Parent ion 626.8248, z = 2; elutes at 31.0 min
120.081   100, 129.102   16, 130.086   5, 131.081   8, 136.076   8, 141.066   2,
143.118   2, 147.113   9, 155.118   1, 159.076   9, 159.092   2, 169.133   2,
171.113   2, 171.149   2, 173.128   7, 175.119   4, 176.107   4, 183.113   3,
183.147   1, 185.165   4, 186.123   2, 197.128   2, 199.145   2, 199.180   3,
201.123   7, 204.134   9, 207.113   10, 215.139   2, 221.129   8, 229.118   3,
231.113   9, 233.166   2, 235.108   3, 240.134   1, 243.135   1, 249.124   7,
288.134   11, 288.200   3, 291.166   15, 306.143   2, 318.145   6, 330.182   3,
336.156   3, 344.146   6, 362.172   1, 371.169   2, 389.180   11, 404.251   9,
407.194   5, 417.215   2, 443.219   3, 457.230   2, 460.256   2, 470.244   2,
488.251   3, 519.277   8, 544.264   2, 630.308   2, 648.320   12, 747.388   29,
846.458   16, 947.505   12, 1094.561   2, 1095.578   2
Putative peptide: ASFTVVEDLSGK [99%]
Modified residues: none | Formula: C55H89N13O20 | Error: +0.3 ppm | Backbone bonds with an ion: 10 of 11 | Neutral mass: 1251.635 Da | Order not shown by the fragments: A1-S2
Annotation:
147.113  y1
204.134  y2
291.166  y3
404.251  y4
519.277  y5
648.320  y6
747.388  y7
846.458  y8
947.505  y9
159.076  b2
306.143  b3
407.194  b4
129.102  y1-H2O
130.086  y1-NH3
186.123  y2-H2O
630.308  y6-H2O
141.066  b2-H2O
288.134  b3-H2O
389.180  b4-H2O
488.251  b5-H2O
131.081  a2
171.149  VV-CO internal
173.128  TV-CO internal
183.113  TV-H2O internal
199.145  VV internal
201.123  TV internal
207.113  SF-CO internal
221.129  FT-CO internal
229.118  VE internal
231.113  FT-H2O internal
235.108  SF internal
249.124  FT internal
318.145  SFT-H2O internal
336.156  SFT internal
344.146  VED internal
457.230  VEDL internal
120.081  immonium F

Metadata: The protein sample was treated with trypsin for digestion. Acquired on Q Exactive HF with HCD.